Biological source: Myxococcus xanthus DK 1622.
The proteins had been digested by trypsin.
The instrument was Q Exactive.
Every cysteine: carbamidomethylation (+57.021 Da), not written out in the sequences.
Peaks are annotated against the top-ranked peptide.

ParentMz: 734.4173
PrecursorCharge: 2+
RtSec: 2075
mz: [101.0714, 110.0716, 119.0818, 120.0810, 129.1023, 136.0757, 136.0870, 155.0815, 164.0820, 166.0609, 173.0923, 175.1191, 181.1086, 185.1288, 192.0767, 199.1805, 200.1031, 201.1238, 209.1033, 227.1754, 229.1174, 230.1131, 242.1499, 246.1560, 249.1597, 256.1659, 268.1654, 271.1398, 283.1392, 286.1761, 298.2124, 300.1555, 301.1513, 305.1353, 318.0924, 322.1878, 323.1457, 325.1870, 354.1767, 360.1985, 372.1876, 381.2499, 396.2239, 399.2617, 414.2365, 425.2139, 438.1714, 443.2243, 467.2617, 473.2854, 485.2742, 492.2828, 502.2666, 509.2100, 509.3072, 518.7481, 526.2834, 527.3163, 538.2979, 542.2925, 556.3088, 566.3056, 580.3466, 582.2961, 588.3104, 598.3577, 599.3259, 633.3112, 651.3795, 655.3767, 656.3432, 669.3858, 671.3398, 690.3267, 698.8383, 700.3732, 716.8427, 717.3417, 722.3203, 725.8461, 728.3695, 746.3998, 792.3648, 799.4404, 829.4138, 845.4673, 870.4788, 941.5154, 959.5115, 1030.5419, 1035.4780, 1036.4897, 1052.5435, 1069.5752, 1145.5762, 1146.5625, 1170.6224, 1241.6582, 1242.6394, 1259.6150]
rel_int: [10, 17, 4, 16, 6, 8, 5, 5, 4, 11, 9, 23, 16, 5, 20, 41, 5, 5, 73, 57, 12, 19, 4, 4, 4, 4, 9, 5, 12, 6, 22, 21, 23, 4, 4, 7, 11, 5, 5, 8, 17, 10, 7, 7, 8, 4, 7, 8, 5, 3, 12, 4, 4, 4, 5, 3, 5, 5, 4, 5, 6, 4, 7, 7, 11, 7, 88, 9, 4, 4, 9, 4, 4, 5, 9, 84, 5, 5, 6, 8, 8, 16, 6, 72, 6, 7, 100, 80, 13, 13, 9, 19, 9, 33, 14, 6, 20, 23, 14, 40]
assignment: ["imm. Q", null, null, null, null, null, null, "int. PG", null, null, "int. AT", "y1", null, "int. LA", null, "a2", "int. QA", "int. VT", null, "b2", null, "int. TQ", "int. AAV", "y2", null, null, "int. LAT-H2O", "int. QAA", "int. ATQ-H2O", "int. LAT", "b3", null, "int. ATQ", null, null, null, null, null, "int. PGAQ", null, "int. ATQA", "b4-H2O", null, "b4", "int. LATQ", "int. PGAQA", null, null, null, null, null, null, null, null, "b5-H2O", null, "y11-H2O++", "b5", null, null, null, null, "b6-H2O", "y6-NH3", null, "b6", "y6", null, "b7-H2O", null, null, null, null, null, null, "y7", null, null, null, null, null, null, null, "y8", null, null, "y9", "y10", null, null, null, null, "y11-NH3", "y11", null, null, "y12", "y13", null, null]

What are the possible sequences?
ILATQAAVTPGAQAR [high, 99%]
Probable second peptide in the scan: AHNDANVLCLGQR (2+, m/z 734.37): 209.1033 (b2), 323.1457 (b3), 360.1985 (y3), 438.1714 (b4), 473.2854 (y4), 509.2100 (b5), 633.3112 (y5), 722.3203 (b7), 746.3998 (y6), 845.4673 (y7), 959.5115 (y8), 1030.5419 (y9), 1145.5762 (y10), 1259.6150 (y11)